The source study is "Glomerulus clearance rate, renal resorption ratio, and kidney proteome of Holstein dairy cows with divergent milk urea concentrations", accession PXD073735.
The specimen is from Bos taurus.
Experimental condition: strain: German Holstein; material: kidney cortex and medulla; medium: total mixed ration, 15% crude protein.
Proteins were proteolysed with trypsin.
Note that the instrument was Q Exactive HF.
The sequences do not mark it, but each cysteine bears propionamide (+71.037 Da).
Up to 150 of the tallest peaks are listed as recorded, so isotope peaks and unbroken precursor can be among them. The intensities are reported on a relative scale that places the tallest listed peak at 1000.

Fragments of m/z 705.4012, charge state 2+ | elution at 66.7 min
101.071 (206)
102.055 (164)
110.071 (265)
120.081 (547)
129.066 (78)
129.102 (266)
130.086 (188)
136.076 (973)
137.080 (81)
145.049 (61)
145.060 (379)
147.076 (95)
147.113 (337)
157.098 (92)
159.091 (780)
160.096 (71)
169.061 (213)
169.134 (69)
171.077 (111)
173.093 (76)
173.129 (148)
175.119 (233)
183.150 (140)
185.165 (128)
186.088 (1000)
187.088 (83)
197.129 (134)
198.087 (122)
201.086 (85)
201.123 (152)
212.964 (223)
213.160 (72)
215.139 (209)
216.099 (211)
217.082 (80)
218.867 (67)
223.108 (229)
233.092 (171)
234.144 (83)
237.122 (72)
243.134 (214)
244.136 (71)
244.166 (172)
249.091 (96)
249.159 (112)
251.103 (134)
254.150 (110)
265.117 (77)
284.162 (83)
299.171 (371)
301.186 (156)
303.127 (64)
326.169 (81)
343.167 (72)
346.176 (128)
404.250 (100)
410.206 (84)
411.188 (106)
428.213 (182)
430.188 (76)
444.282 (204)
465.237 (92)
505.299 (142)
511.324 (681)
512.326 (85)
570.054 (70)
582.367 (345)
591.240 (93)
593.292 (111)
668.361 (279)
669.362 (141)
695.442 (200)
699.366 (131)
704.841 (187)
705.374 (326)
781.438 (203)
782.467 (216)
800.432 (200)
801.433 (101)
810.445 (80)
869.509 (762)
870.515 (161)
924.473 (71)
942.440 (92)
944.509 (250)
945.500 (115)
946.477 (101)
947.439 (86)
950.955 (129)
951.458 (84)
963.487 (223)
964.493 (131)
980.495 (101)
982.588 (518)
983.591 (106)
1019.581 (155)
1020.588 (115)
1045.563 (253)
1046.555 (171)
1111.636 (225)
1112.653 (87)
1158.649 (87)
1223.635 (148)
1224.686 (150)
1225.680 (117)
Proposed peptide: GQLEISSLAPLGPK
Confidence in the match: 99%
Close rivals: nothing close
Molecular formula: C63H108N16O20
Theoretical neutral mass: 1408.7926 Da
Bonds covered: 11 of 13
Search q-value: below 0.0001
Observed mass: 1408.788 Da
Annotated peaks: {"147.113": "y1", "244.166": "y2", "301.186": "y3", "511.324": "y5", "582.367": "y6", "695.442": "y7", "782.467": "y8", "869.509": "y9", "982.588": "y10", "1111.636": "y11", "186.088": "b2", "299.171": "b3", "428.213": "b4", "129.102": "y1-H2O", "130.086": "y1-NH3", "284.162": "y3-NH3", "169.061": "b2-NH3", "410.206": "b4-H2O", "411.188": "b4-NH3", "810.445": "b8-H2O", "101.071": "imm Q", "102.055": "imm E", "512.326": "y5 isotope", "870.515": "y9 isotope", "983.591": "y10 isotope"}